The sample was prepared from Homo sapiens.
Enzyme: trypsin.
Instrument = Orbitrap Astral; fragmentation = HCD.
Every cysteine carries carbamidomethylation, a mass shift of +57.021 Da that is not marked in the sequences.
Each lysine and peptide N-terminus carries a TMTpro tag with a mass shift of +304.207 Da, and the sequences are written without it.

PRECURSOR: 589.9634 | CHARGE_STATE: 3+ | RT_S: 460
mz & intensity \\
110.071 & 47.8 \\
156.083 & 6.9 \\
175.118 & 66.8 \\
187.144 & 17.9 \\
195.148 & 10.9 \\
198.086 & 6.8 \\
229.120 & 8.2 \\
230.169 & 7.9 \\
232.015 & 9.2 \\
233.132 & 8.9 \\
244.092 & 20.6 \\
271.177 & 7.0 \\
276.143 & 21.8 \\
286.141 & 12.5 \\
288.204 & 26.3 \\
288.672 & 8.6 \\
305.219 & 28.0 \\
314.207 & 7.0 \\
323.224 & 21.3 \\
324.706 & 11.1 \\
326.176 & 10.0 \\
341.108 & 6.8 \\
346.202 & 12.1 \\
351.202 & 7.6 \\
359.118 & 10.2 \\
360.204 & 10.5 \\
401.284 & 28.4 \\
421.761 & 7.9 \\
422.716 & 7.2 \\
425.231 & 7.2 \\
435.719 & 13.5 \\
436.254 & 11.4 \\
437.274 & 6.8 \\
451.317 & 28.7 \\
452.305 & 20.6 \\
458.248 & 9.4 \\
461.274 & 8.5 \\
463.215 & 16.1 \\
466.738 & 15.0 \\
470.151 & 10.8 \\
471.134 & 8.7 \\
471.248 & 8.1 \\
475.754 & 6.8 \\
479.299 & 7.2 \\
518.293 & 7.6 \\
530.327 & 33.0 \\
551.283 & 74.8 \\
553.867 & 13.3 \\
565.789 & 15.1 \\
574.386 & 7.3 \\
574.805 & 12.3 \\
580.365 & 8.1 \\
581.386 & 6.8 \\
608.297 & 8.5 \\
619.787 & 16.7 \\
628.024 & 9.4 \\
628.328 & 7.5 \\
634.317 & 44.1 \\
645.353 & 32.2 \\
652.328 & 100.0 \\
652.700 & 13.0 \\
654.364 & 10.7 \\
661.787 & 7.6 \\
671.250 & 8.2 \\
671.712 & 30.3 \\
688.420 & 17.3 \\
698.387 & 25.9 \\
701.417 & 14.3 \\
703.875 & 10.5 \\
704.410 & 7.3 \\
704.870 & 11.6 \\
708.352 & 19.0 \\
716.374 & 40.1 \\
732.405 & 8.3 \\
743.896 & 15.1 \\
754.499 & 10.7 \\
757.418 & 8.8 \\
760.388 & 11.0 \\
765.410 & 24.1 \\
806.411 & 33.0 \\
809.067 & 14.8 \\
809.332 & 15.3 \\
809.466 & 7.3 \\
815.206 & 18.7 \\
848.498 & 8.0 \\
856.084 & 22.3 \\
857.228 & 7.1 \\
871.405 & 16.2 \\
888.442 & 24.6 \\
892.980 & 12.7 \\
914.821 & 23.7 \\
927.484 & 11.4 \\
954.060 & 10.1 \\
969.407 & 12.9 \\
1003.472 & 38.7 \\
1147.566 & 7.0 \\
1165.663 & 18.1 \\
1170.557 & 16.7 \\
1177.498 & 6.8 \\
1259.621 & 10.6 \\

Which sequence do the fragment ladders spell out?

The precursor has m/z 589.9634 and charge 3+, which gives a neutral mass of 1766.868 Da.

From the C-terminus, the y series, with water plus one proton (19.018) as its origin:
y1 175.118: +156.100 = R
y2 288.204: +113.086 = L/I
y3 401.284: +113.080 = L/I
y4 530.327: +129.043 = E
y5 645.353: +115.026 = D
y6 760.388: +115.035 = D
y7 888.442: +128.054 = Q
y8 1003.472: +115.030 = D
From the end of the y ladder to the whole peptide (MH+): 764.40 = an unassigned stretch

Take a proton (1.007) as the start and read the b series from the N-terminus:
b1 436.254: +435.247 = M with the terminal +304.21
b2 551.283: +115.029 = D
b3 652.328: +101.045 = T
b4 765.410: +113.082 = L/I

Sequence matched: MDTIDQDDELIR (theoretical mass 1766.868 Da). Caveat: nothing in these steps tells L from I.

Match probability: 99%
Ions assigned:
ion	m/z
y1	175.118
y2-NH3	271.177
y2	288.204
int. DQD	359.118
y3	401.284
y7-H2O++	435.719
b1	436.254
y4	530.327
b2	551.283
y5-NH3	628.328
b3-H2O	634.317
y5	645.353
b3	652.328
y6	760.388
b4	765.410
y7-NH3	871.405
y7	888.442
y8	1003.472